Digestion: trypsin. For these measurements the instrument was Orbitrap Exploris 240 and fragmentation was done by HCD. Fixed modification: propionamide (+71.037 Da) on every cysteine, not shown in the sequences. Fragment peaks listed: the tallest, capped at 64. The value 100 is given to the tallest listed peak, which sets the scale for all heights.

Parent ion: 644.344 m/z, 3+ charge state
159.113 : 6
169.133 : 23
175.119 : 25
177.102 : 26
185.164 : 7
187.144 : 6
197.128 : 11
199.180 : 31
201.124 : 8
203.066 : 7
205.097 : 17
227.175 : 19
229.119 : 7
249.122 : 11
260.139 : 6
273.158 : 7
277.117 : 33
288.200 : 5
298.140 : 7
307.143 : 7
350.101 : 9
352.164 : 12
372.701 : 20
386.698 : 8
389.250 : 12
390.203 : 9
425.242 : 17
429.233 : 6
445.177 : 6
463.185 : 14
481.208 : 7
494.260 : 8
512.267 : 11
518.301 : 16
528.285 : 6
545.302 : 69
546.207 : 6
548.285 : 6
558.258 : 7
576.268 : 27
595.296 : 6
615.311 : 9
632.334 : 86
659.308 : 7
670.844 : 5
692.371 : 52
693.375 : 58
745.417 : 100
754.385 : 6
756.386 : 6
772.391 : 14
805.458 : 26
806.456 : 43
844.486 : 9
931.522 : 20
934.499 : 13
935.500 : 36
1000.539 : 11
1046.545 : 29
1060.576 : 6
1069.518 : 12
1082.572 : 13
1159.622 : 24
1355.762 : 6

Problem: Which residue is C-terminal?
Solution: R (arginine).

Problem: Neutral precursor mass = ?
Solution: 1930.010 Da [(m/z − 1.00728) × 3].

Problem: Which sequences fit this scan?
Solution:
* ILDSM[+15.9949]PVLDSVLNETLR | 0.99

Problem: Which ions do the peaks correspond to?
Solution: internal-PV-CO (169.133); y1 (175.119); internal-PV (197.128); a2 (199.180); internal-LD-CO (201.124); internal-DS (203.066); b2 (227.175); internal-LD (229.119); y2 (288.200); internal-DSM[+15.9949] (350.101); y3 (389.250); b4 (429.233); internal-LDSM[+15.9949] (463.185); b5-CH4SO (512.267); b5-H2O (558.258); b5 (576.268); y5-NH3 (615.311); y5 (632.334); y6 (745.417); b7-H2O (754.385); b7 (772.391); y7 (844.486); y8 (931.522); y9 (1046.545); b10-H2O (1069.518); y10 (1159.622)
Probable second peptide in the scan: GFFELFPSVSR/2 at m/z 643.33, with b2 (205.097); b3 (352.164); b4 (481.208); y5 (545.302); y6 (692.371); y7 (805.458); y8 (934.499)